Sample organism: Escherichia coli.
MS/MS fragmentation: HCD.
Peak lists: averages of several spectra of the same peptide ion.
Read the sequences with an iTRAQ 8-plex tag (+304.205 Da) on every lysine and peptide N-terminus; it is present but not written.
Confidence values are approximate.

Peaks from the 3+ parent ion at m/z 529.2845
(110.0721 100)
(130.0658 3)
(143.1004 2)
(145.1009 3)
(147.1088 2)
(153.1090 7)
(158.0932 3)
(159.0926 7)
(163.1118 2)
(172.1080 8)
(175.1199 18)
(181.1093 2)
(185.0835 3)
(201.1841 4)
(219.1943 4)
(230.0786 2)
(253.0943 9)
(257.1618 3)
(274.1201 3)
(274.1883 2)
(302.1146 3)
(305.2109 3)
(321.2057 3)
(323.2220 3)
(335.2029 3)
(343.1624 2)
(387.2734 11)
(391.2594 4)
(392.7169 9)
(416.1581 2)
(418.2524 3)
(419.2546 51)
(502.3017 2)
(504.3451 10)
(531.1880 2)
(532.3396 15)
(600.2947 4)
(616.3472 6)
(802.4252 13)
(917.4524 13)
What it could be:
  NIHDWNDLVR: 0.99
Elemental formula: C63[13C]7H108N21[15N]O20
Explained intensity: 86%
Bond coverage: 9 of 9
From protein: Thiosulfate-binding protein (cysP, P16700)
Order not fixed by the main ion series: none
Peak assignments:
m/z 110.0721: immonium H
m/z 158.0932: y1-NH3
m/z 159.0926: immonium W
m/z 175.1199: y1
m/z 230.0786: int ND
m/z 253.0943: int HD
m/z 257.1618: y2-NH3
m/z 274.1201: int DW-CO
m/z 274.1883: y2
m/z 302.1146: int DW
m/z 305.2109: whole tag
m/z 335.2029: b3 2+
m/z 343.1624: int NDL
m/z 387.2734: y3
m/z 391.2594: a1
m/z 392.7169: b4 2+
m/z 416.1581: int DWN
m/z 419.2546: b1
m/z 502.3017: y4
m/z 504.3451: a2
m/z 531.1880: int DWND
m/z 532.3396: b2
m/z 600.2947: b7 2+
m/z 616.3472: y5
m/z 802.4252: y6
m/z 917.4524: y7